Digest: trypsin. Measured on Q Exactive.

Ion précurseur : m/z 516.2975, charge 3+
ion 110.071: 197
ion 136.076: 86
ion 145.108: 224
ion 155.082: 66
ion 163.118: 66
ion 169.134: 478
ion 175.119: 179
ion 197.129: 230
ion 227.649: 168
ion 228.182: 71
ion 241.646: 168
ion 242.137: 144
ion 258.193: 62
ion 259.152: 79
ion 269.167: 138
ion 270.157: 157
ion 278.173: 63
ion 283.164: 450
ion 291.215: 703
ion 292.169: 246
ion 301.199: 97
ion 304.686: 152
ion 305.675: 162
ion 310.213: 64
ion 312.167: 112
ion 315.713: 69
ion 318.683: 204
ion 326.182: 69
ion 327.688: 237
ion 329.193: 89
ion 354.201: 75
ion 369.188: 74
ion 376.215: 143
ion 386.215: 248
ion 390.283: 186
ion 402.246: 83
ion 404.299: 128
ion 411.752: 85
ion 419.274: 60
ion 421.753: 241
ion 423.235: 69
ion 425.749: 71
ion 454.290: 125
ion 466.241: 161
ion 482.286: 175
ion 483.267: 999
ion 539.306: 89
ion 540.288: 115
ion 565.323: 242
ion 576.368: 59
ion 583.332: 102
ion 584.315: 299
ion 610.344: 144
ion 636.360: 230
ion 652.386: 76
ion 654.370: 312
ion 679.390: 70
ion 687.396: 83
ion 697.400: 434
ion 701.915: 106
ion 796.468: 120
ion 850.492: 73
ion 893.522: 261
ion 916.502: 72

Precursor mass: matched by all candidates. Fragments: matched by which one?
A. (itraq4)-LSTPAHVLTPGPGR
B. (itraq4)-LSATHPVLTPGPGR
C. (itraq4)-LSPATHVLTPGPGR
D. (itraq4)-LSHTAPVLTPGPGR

The peptide is (itraq4)-LSHTAPVLTPGPGR (D).

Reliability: 0.99
Fragment ions: 175.12 y1, 329.19 y3, 386.22 y4, 483.27 y5, 242.14 y5²⁺, 584.32 y6, 697.40 y7, 796.47 y8, 893.52 y9, 258.19 b1, 482.29 b3, 241.65 b3²⁺, 583.33 b4, 292.17 b4²⁺, 654.37 b5, 327.69 b5²⁺, 376.22 b6²⁺, 850.49 b7, 425.75 b7²⁺, 312.17 y3-NH3, 369.19 y4-NH3, 466.24 y5-NH3, 679.39 y7-H2O, 565.32 b4-H2O, 283.16 b4-H2O²⁺, 636.36 b5-H2O, 318.68 b5-H2O²⁺, 454.29 a3, 155.08 internal-PG, 169.13 internal-PV-CO, 197.13 internal-PV, 310.21 internal-PVL, 110.07 H immonium, 145.11 intact tag